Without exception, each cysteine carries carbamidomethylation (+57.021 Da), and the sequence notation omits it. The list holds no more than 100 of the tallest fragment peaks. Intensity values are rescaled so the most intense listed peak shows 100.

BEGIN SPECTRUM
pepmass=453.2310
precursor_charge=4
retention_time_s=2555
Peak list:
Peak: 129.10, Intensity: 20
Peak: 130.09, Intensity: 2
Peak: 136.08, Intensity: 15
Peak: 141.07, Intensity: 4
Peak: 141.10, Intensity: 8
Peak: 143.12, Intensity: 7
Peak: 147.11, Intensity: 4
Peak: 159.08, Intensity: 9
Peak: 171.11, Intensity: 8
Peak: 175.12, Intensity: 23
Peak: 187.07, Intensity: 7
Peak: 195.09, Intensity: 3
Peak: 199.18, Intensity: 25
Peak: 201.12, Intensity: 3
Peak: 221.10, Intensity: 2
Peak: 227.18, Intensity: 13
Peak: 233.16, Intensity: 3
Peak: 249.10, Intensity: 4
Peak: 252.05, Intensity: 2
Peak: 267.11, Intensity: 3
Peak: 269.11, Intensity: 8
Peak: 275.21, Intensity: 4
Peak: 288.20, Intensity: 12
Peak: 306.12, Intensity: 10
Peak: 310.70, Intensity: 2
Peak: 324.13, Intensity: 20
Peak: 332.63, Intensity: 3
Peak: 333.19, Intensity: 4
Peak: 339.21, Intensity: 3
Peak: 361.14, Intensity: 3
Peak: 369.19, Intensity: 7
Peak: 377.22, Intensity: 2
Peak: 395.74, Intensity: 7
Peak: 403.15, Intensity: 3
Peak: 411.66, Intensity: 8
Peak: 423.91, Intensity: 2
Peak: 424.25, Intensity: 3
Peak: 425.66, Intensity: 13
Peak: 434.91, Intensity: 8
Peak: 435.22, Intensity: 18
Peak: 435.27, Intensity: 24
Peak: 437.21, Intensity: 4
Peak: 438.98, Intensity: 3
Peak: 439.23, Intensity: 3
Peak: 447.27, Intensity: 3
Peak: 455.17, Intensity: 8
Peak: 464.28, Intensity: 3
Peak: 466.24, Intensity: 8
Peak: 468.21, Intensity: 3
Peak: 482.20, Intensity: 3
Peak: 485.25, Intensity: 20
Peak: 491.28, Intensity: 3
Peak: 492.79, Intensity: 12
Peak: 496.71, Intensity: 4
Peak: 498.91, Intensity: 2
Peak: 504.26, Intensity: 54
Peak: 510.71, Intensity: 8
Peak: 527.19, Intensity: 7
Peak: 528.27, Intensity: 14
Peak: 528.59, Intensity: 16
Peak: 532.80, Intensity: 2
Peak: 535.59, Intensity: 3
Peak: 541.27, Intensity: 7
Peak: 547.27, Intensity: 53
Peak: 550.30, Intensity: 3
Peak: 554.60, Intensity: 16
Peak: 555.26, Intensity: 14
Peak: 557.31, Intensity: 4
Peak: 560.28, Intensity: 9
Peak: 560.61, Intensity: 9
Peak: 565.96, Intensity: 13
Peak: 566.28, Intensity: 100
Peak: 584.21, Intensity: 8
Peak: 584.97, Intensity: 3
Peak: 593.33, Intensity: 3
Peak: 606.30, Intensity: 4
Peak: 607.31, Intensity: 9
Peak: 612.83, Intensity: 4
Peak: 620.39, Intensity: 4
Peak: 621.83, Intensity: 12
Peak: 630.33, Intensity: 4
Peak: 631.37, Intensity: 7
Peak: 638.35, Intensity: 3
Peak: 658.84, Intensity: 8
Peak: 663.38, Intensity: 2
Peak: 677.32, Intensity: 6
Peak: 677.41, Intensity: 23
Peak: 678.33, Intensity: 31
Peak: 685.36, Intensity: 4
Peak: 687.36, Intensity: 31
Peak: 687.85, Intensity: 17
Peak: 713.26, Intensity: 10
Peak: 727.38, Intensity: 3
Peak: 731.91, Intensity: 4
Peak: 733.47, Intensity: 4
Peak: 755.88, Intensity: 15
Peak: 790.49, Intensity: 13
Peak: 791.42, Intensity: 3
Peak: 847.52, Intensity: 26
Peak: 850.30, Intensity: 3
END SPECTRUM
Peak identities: 175.12 y1 +R, 288.20 y2 +I, 435.27 y3 +F, 677.41 y4 +K(gg), 339.21 y4^2, 790.49 y5 +I, 847.52 y6 +G, 492.79 y7^2 +H, 557.31 y8^2 +E, 621.83 y9^2 +E, 687.36 y10^2 +M, 755.88 y11^2 +H, 504.26 y11^3, 547.27 y12^3 +E, 566.28 y13^3 +G, 171.11 b2 +IG, 437.21 b4 +EH, 482.20 b8^2, 510.71 b9^2 +G, 612.83 y9-18^2, 143.12 a2, 159.08 int GE-28, 187.07 int GE, 195.09 int HG, 249.10 int EH-18, 267.11 int EH, 269.11 int HM, 306.12 int GEH-18, 324.13 int GEH, 455.17 int GEHM, 527.19 int EHME
Peptide: IGEHMEEHGIK(gg)FIR, firm
Molecular formula: C79H124N24O23S
Calculated mass: 1808.8992 Da
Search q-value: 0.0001
Residues whose order the peaks leave open: none

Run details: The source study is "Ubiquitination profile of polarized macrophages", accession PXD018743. Sample from Mus musculus. Peptides were generated by digestion with trypsin. Peptides were fragmented with HCD and the spectra were recorded on Q Exactive.